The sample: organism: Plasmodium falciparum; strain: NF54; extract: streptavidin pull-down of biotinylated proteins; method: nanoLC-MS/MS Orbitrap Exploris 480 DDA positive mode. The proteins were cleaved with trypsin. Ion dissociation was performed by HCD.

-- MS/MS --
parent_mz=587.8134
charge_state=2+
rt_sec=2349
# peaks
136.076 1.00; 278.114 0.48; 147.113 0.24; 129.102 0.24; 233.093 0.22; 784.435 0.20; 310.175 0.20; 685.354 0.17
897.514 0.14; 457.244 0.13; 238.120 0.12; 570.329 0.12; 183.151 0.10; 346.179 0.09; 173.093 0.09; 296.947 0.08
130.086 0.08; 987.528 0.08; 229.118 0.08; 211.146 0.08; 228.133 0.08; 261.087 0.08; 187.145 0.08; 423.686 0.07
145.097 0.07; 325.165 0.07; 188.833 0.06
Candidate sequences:
* YNIVDLFYK | 99%
Molecular formula: C58H83N11O15
Calculated mass: 1173.6070 Da
Mass error: +4.5 ppm
Explained intensity: 73%
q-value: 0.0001
Measured neutral mass: 1173.612 Da
Stretches of unproven order: Y1-N2
Assigned peaks: 136.076 = imm(Y), 278.114 = b2, 147.113 = y1, 129.102 = y1-H2O, 784.435 = y6, 310.175 = y2, 685.354 = y5, 897.514 = y7, 457.244 = y3, 570.329 = y4, 130.086 = y1-NH3, 229.118 = internal DL, 228.133 = internal NI, 261.087 = b2-NH3